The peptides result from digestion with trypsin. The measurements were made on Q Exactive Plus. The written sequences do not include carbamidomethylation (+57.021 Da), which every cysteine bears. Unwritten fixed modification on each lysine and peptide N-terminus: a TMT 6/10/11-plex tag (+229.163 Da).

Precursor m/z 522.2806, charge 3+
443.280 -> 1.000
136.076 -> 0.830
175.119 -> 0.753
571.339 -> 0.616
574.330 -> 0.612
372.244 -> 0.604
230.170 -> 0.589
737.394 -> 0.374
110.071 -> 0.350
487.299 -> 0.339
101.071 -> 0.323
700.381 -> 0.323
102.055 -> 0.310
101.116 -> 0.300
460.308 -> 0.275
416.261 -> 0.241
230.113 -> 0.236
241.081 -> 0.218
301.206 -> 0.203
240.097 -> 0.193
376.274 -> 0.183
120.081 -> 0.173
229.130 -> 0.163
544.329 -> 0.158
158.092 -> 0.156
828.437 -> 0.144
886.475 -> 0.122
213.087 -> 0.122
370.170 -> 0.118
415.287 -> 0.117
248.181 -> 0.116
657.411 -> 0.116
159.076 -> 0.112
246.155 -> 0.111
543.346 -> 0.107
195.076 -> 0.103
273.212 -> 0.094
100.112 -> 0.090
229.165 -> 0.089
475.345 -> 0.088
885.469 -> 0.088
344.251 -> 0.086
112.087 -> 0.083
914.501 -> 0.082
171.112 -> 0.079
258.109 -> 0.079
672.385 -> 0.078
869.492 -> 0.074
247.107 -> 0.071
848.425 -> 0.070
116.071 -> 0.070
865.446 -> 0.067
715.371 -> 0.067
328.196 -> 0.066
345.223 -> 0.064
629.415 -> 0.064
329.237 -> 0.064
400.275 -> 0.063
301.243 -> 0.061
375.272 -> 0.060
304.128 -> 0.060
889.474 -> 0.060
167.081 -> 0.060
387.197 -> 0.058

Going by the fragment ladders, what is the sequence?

The precursor ion at m/z 522.2806 carries charge 3+, so its neutral mass is 1563.820 Da.

y-ion series, C-terminus onward, starting at 19.018 (water plus a proton):
y1 175.119: +156.101 = R
y2 246.155: +71.036 = A
y3 345.223: +99.068 = V
y4 416.261: +71.038 = A
y5 487.299: +71.038 = A
y6 574.330: +87.031 = S
y7 737.394: +163.064 = Y
y8 865.446: +128.052 = Q
Interval from the last y ion to the full peptide (MH+): 699.38 = a gap that this step does not resolve

From the N-terminus, the b series, with one proton (1.007) as its origin:
b1 301.206: +300.199 = A with the terminal +229.16
b2 372.244: +71.038 = A
b3 443.280: +71.036 = A
b4 571.339: +128.059 = Q
b5 700.381: +129.042 = E
b6 828.437: +128.056 = Q

The matched peptide is AAAQEQYSAAVAR, calculated mass 1563.821 Da.

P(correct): 0.99
Marked peaks: 101.071 -> imm. Q, 102.055 -> imm. E, 112.087 -> imm. R-NH3, 136.076 -> imm. Y, 158.092 -> y1-NH3, 159.076 -> SA internal, 171.112 -> AV internal, 175.119 -> y1, 229.130 -> y2-NH3, 230.113 -> SAA internal, 230.170 -> tag ion, 240.097 -> QE-H2O internal, 246.155 -> y2, 258.109 -> QE internal, 273.212 -> a1, 301.206 -> b1, 328.196 -> y3-NH3, 344.251 -> a2, 345.223 -> y3, 372.244 -> b2, 415.287 -> a3, 416.261 -> y4, 443.280 -> b3, 487.299 -> y5, 543.346 -> a4, 571.339 -> b4, 574.330 -> y6, 672.385 -> a5, 700.381 -> b5, 737.394 -> y7, 828.437 -> b6, 848.425 -> y8-NH3, 865.446 -> y8